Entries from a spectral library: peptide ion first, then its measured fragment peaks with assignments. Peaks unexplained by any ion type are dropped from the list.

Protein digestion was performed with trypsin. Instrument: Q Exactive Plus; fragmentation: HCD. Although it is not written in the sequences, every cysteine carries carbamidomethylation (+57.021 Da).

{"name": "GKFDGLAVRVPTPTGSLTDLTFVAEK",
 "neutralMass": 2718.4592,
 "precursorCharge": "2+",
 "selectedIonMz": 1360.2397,
 "peak_list": [[258.143, 16, "y2-H2O"], [347.191, 41, "y3"], [446.258, 48, "y4"], [448.217, 13, "b4"], [593.323, 31, "y5"], [618.318, 16, "b6"], [689.357, 15, "b7"], [694.369, 40, "y6"], [788.427, 15, "b8"], [807.455, 48, "y7"], [944.521, 19, "b9"], [957.004, 19, "b19++"], [1013.542, 19, "b20++"], [1023.528, 9, "y9"], [1043.587, 32, "b10"], [1055.062, 30, "b21-H2O++"], [1064.061, 28, "b21++"], [1123.603, 14, "b11-NH3"], [1128.594, 29, "b22-H2O++"], [1136.620, 100, "y10"], [1178.129, 15, "b23-H2O++"], [1187.135, 55, "b23++"], [1213.654, 15, "b24-H2O++"], [1222.656, 22, "b24++"], [1241.698, 26, "b12"], [1278.646, 9, "b25-NH3++"], [1280.642, 10, "y12"], [1287.195, 34, "b25++"], [1351.228, 55, "prec-H2O++"], [1439.788, 10, "b14"], [1478.754, 18, "y14"], [1659.860, 8, "y16-NH3"], [1676.869, 28, "y16"], [1912.993, 60, "b19"], [1932.016, 13, "y18"], [2110.117, 9, "b21-NH3"], [2127.108, 15, "b21"], [2274.183, 21, "b22"], [2373.260, 19, "b23"]]}
Confidence in the match: very high

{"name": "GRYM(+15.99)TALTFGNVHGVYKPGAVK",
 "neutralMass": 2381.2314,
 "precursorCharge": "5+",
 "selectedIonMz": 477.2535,
 "peak_list": [[172.070, 10, "int(GN)"], [187.143, 24, "int(LT-CO)"], [197.103, 12, "b2-NH3"], [215.138, 19, "int(LT)"], [221.127, 100, "int(TF-CO)"], [226.118, 18, "int(PGA)"], [236.148, 11, "y5++"], [246.180, 21, "y2"], [249.121, 13, "int(TF)"], [294.154, 12, "int(VHG)"], [304.136, 16, "b5-H2O++"], [313.142, 16, "b5++"], [325.186, 20, "int(PGAV)"], [339.654, 23, "b6-H2O++"], [377.190, 16, "b3"], [408.196, 13, "int(GNVH)"], [459.773, 11, "y9++"], [471.291, 60, "y5"], [491.603, 16, "y14+++"], [524.226, 18, "b4"], [528.301, 46, "y10++"], [597.280, 13, "a5"], [607.259, 19, "b5-H2O"], [625.272, 40, "b5"], [632.315, 15, "b6-CH4SO"], [634.859, 13, "y12++"], [663.367, 99, "y13++"], [668.314, 12, "a6"], [696.309, 34, "b6"], [736.901, 43, "y14++"], [737.403, 44, "y14++ isotope"], [762.449, 25, "y7"], [787.423, 23, "y15++"], [918.536, 56, "y9"], [1055.592, 29, "y10"]]}
Confidence in the match: very high